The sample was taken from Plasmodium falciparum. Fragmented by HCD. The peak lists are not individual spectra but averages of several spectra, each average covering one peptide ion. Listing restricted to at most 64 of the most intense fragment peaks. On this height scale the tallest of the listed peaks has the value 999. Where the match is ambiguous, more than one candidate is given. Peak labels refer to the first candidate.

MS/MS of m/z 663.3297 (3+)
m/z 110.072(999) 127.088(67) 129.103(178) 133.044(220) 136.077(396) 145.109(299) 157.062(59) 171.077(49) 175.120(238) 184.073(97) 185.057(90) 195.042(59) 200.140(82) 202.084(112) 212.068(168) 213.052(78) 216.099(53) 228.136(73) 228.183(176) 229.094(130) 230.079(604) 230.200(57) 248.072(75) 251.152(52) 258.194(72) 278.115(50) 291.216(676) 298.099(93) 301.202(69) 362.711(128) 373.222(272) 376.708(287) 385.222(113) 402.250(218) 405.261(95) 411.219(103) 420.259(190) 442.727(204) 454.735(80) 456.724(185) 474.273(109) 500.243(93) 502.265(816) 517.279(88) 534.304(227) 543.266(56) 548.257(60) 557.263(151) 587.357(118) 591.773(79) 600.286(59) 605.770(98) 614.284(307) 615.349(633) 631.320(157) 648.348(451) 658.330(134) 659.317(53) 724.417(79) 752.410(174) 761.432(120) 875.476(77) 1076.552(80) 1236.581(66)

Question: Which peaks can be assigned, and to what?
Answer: 291.216 [y1 +K(itraq4)] | 420.259 [y2 +E] | 534.304 [y3 +N] | 648.348 [y4 +N] | 761.432 [y5 +I] | 875.476 [y6 +N] | 1076.552 [y8 +SN] | 1236.581 [y9 +C(cam)] | 258.194 [b1 +(itraq4)-L] | 373.222 [b2 +D] | 502.265 [b3 +E] | 615.349 [b4 +I] | 752.410 [b5 +H] | 376.708 [b5++] | 456.724 [b6++ +C(cam)] | 500.243 [b7++ +S] | 557.263 [b8++ +N] | 614.284 [b9++ +N] | 402.250 [y2-H2O] | 517.279 [y3-NH3] | 631.320 [y4-NH3] | 548.257 [b8-H2O++] | 605.770 [b9-NH3++] | 230.200 [a1] | 474.273 [a3] | 587.357 [a4] | 724.417 [a5] | 184.073 [internal-SN-H2O] | 200.140 [internal-NI-CO] | 202.084 [internal-SN] | 228.136 [internal-NI] | 229.094 [internal-NN] | 248.072 [internal-C(cam)S] | 251.152 [internal-IH] | 298.099 [internal-HC(cam)] | 110.072 [H immonium] | 133.044 [C(cam) immonium] | 145.109 [tag ion]

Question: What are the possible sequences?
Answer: (itraq4)-LDEIHC(cam)SNNINNEK(itraq4)
P(correct): 99%

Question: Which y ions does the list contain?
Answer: y1, y2, y3, y4, y5, y6, y8 and y9.